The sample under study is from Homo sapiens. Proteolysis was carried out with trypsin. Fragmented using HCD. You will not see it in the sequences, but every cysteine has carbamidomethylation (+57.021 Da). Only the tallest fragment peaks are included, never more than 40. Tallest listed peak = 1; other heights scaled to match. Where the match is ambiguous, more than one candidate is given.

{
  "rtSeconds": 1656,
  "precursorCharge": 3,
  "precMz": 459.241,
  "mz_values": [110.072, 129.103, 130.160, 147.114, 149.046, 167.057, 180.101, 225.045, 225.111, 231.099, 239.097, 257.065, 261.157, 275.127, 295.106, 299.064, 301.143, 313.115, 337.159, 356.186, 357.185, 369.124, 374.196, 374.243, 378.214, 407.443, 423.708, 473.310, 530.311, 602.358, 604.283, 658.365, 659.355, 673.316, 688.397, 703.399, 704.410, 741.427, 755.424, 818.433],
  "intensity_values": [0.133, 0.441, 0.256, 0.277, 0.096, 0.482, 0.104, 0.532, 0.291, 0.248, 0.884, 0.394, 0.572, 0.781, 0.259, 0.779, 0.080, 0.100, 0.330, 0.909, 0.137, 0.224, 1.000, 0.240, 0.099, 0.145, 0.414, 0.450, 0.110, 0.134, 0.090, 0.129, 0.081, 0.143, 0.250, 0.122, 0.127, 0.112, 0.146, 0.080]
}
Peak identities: {"y1 +K": 147.114, "y2 +N": 261.157, "y3 +I": 374.243, "y4 +V": 473.310, "y5 +E": 602.358, "y6 +T": 703.399, "y7 +D": 818.433, "b2 +HH": 275.127, "b3 +V": 374.196, "b6 +PSD": 673.316, "b6(2+)": 337.159, "y1-H2O": 129.103, "b3-H2O": 356.186, "internal-TE": 231.099, "Imm-H": 110.072}
Matches:
#1 HHVPSDTEVINK [confident, 99%]
Molecular formula: C59H94N18O20 | Monoisotopic mass: 1374.6892 Da | Intensity explained: 48% | Bonds covered: 9 of 11 | Observed mass: 1374.701 Da | Stretches of unproven order: P4-S5